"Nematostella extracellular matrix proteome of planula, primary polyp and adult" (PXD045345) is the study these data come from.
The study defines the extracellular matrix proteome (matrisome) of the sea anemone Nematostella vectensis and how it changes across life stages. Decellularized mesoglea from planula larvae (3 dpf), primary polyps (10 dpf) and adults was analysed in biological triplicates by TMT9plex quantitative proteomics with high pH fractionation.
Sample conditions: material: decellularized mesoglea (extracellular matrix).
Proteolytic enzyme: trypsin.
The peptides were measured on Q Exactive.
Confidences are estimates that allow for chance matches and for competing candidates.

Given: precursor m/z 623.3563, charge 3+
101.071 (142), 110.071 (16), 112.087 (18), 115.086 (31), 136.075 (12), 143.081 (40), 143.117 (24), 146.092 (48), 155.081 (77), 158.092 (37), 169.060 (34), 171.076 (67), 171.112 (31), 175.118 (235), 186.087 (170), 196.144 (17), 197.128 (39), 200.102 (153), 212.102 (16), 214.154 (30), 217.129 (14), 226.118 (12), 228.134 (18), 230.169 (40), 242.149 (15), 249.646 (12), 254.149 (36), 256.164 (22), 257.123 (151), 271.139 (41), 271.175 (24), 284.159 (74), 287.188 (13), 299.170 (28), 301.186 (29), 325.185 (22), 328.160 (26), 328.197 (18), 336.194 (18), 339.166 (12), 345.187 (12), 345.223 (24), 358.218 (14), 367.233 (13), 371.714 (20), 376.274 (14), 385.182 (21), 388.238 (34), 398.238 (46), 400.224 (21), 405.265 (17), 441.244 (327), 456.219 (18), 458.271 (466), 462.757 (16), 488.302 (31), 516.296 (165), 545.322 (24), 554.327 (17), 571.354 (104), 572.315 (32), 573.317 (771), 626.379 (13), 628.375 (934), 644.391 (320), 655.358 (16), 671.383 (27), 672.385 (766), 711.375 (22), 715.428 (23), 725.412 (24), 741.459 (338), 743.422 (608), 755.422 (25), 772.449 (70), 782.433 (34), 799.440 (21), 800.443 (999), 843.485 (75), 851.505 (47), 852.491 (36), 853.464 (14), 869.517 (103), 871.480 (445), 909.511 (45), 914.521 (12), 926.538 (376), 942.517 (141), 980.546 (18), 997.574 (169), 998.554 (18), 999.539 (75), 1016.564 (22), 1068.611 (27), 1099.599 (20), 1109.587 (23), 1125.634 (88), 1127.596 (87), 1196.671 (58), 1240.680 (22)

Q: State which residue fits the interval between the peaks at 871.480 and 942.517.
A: The observed gap, 71.037, agrees with the residue mass of alanine (A), 71.037.

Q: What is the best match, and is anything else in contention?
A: (+229.16)-GTQGVAGAAGQIGLP(+15.99)GLR (90%)

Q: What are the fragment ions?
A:
175.118,y1
345.223,y3
458.271,y4
571.354,y5
628.375,y6
741.459,y7
869.517,y8
926.538,y9
997.574,y10
1068.611,y11
1125.634,y12
1196.671,y13
287.188,b1
388.238,b2
516.296,b3
573.317,b4
672.385,b5
743.422,b6
800.443,b7
871.480,b8
942.517,b9
999.539,b10
1127.596,b11
1240.680,b12
158.092,y1-NH3
271.175,y2-NH3
328.197,y3-NH3
441.244,y4-NH3
554.327,y5-NH3
852.491,y8-NH3
909.511,y9-NH3
980.546,y10-NH3
655.358,b5-NH3
725.412,b6-H2O
782.433,b7-H2O
853.464,b8-H2O
1109.587,b11-H2O
488.302,a3
545.322,a4
644.391,a5
715.428,a6
772.449,a7
843.485,a8
914.521,a9
1099.599,a11
115.086,AA-CO internal
143.081,AA internal
143.117,VA-CO internal
171.076,P(+15.99)G internal
171.112,VA internal
186.087,QG internal
200.102,AGA internal
214.154,QI-CO internal
228.134,GVA internal
242.149,QI internal
257.123,AGQ internal
271.139,AGAA internal
284.159,GLP(+15.99) internal
299.170,GQI internal
328.160,AAGQ internal
101.071,imm(Q)
112.087,imm(R-NH3)
230.169,whole tag

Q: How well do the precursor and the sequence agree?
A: theoretical_mz=623.3566; error=-0.4 ppm.